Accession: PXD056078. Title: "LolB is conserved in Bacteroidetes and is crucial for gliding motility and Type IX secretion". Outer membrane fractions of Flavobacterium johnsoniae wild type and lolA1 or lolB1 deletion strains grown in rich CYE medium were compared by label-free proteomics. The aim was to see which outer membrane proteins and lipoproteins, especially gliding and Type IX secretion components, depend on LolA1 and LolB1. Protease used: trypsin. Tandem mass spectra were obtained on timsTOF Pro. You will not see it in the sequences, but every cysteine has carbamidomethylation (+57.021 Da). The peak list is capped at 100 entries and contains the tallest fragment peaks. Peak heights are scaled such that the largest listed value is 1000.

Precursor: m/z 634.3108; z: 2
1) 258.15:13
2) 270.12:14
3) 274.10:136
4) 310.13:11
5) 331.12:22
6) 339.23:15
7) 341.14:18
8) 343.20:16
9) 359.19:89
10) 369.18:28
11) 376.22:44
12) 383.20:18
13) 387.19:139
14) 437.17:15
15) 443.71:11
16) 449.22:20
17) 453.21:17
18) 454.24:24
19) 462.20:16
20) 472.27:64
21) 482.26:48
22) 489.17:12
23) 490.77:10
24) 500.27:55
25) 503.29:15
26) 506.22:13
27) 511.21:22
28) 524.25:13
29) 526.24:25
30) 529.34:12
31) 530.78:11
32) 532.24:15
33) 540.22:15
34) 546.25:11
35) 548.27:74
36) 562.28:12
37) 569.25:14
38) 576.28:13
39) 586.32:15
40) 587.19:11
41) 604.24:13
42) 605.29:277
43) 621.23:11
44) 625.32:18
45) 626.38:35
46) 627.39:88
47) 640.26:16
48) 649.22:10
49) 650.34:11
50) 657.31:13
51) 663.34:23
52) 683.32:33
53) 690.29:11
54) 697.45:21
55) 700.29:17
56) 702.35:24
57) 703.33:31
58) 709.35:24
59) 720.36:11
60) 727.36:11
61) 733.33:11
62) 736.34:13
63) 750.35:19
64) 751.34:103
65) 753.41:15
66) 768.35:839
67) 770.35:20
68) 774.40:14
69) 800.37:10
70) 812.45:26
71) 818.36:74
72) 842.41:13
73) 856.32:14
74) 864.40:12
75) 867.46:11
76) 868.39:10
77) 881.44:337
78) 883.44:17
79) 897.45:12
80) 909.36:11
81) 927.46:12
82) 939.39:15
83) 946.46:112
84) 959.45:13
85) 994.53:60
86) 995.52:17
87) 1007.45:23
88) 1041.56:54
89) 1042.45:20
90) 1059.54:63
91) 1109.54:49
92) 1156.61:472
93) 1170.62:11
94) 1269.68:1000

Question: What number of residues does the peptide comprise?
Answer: 12 residues in total.

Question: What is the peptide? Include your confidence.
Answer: SADLIYGGDTQK [firm]

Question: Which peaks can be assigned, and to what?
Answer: 376.22: y3 +TQK; 548.27: y5 +GD; 605.29: y6 +G; 768.35: y7 +Y; 881.44: y8 +I; 994.53: y9 +L; 1109.54: y10 +D; 274.10: b3 +SAD; 387.19: b4 +L; 500.27: b5 +I; 663.34: b6 +Y; 720.36: b7 +G; 258.15: y2-NH3; 359.19: y3-NH3; 750.35: y7-H2O; 751.34: y7-NH3; 864.40: y8-NH3; 369.18: b4-H2O; 482.26: b5-H2O; 702.35: b7-H2O; 472.27: a5

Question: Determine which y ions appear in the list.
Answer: y3, y5, y6, y7, y8, y9 and y10.

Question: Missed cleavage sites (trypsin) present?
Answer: No missed cleavages.